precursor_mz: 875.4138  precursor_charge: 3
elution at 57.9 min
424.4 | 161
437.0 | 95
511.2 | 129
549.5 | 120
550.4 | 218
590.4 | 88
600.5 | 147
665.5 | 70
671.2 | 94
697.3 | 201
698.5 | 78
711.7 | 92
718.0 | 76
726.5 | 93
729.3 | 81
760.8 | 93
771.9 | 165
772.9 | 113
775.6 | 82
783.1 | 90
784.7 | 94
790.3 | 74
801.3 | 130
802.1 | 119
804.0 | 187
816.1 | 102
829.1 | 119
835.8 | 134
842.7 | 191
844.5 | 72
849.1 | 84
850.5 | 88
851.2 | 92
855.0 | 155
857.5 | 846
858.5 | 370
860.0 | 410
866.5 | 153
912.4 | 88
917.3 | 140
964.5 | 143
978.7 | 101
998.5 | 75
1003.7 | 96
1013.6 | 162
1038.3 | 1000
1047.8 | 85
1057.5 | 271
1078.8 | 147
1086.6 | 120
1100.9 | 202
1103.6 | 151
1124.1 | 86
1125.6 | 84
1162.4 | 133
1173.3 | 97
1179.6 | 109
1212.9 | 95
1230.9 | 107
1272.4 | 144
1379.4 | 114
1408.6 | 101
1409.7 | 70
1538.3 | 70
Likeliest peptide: YSWIPQTFSGQGDALLYDASYNK [firm]
PTMs: none | Calculated monoisotopic mass: 2623.2231 Da | Precursor mass error: -1.3 ppm | Explained intensity: 32% | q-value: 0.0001
Explained peaks: 1038.3 [y19++], 860.0 [y7+], 1057.5 [b19++], 1100.9 [b20++], 697.3 [y6+], 424.4 [y3+], 964.5 [b17++], 801.3 [y15++], 511.2 [y4+], 1086.6 [y9+], 437.0 [b3+], 760.8 [b14-H2O++], 729.3 [y13++], 665.5 [y12++]

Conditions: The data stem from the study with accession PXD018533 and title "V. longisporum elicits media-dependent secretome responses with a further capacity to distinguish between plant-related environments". The sample comes from Verticillium longisporum. The study compares the secreted proteins (exoproteome) of the vascular plant pathogen Verticillium longisporum grown in different media, including non-plant media, pectin-rich simulated xylem medium and xylem sap extracted from Brassica napus. Pre-grown mycelium was shifted into each medium for four days, and supernatant proteins were analysed by gel-based label-free LC-MS/MS. Sample details: strain: Vl43; material: culture supernatant (exoproteome); medium: simulated xylem medium; time: 4 days in test medium after 4 days pre-culture. Cleavage enzyme: trypsin. The spectra come from LTQ Orbitrap Velos, and fragmentation was by CID. Fragment m/z values are accurate only to about 0.5.